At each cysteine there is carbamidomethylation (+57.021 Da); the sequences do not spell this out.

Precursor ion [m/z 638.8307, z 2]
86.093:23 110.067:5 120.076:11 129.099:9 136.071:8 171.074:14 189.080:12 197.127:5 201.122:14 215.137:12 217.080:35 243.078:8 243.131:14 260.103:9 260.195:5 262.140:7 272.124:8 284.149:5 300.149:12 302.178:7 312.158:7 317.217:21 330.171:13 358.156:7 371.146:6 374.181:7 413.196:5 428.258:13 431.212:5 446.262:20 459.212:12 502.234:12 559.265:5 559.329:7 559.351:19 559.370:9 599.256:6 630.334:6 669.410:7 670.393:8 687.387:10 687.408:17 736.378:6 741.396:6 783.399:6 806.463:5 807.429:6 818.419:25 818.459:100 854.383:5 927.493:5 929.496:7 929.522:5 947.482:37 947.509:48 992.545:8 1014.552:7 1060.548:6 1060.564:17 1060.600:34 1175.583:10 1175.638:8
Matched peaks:
y(7) 818.459
y(8) 947.482
b(2) 217.080
y(3) 317.217
y(4) 446.262
y(5) 559.351
y(9) 1060.564
y(6) 687.408
b(3) 330.171
y(4)-H2O 428.258
internal-LEMQ 502.234
b(4) 459.212
y(10) 1175.583
b(3)-H2O 312.158
y(2) 260.195
a(4) 431.212
Leading candidate: TDLEMQIEGLK [very high]
Modifications: none; Formula: C54H93N13O20S; Calculated mass: 1275.6381 Da; Precursor error: +6.9 ppm; Matched intensity: 43%; Bond coverage: 9 of 10; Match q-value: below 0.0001; Order not fixed by the main ion series: L10-K11

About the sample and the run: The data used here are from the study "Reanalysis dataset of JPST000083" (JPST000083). The sample analysed here came from Homo sapiens. Sample details: strain: 414C2 induced pluripotent stem cell line; material: cells. The proteins were cleaved with trypsin. Spectra were acquired on TripleTOF 5600.